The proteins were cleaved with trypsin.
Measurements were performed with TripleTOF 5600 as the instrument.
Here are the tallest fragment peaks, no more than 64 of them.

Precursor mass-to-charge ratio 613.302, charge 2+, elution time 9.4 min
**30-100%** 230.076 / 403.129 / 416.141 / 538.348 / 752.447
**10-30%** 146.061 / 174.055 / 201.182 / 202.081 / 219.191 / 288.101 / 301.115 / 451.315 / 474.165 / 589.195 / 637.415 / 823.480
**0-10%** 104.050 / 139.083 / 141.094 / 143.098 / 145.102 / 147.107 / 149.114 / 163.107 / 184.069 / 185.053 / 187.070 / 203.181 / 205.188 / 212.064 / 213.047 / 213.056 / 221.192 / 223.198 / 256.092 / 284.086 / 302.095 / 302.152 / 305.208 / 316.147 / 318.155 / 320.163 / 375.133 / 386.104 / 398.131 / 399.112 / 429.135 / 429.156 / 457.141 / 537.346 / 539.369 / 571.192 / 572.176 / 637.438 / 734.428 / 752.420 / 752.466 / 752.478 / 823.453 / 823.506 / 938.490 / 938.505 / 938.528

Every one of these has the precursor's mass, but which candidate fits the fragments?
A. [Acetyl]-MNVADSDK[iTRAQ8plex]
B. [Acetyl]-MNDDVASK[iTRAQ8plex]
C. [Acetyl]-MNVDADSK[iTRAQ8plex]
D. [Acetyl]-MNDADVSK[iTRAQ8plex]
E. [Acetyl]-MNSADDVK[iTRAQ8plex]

The answer is [Acetyl]-MNDADVSK[iTRAQ8plex], option D. The number of matched b and y ions is 4 for A, 7 for B, 5 for C, 11 for D and 5 for E.

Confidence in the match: 99%
Assigned peaks: immonium M = 104.050, a1 = 146.061, b1 = 174.055, int. DA = 187.070, int. ND-CO = 202.081, int. ND = 230.076, b2 = 288.101, int. NDA = 301.115, int. DAD = 302.095, a3 = 375.133, b3-NH3 = 386.104, b3 = 403.129, int. NDAD = 416.141, y1 = 451.315, b4-NH3 = 457.141, b4 = 474.165, y2 = 538.348, b5 = 589.195, y3 = 637.415, y4-H2O = 734.428, y4 = 752.447, y5 = 823.480, y6 = 938.505